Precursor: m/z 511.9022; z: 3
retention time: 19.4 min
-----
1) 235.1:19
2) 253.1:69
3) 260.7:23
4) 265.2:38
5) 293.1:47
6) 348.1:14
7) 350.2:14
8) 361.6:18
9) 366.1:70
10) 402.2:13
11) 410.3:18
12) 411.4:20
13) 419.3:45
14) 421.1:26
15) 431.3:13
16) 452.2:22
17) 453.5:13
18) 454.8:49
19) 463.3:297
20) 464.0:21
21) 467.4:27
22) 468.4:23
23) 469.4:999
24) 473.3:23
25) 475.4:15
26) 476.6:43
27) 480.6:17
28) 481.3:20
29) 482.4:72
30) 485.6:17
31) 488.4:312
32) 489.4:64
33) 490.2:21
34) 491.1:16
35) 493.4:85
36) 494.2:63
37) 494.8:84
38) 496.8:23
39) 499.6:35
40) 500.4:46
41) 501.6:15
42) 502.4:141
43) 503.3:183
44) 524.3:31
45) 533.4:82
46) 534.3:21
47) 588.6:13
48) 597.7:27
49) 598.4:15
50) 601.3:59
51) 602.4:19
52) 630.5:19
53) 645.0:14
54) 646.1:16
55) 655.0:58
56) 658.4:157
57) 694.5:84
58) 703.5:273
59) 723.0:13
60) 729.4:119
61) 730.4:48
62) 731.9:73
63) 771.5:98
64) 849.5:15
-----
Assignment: AGPNELDDSDHHVK
Certainty: near certain, 99%
Modifications: none; Mass error: -0.5 ppm; Explained intensity: 55%; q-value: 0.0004; From protein: HGPRTase-like protein 1 (HVO_1072, D4GVR1); Location: 154-167; Taxon: Haloferax volcanii; Stretches of unproven order: L6-D7, D8-K14
Fragment annotation: 469.4 b5 or y12³⁺ | 488.4 y13³⁺ | 463.3 b13³⁺ or y12-H2O³⁺ | 703.5 y12²⁺ | 503.3 y4-NH3 | 694.5 b13²⁺ or y12-H2O²⁺ | 533.4 y9²⁺ | 731.9 y13²⁺ | 655.0 y11²⁺ | 419.3 y7²⁺ | 597.7 y10²⁺ | 452.2 b5-NH3

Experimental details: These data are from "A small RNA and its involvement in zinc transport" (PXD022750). The origin of the sample is Haloferax volcanii. The study characterises the small RNA s479 of the halophilic archaeon Haloferax volcanii by comparing a s479 deletion strain with the wild type. Triplicate cultures of each strain were split into cytosolic and membrane fractions, and each fraction was analysed by label-free GeLC-MS/MS to find proteins under s479 control. Experimental condition: strain: H66; genotype: wild type; material: cells; extract: cytosolic fraction; medium: Hv-Ca medium with uracil; time: exponential phase (OD650 0.6-0.74). Proteins were proteolysed with trypsin. Instrument: LTQ Orbitrap Velos (fragmentation by CID). Fragment tolerance: 0.5 m/z.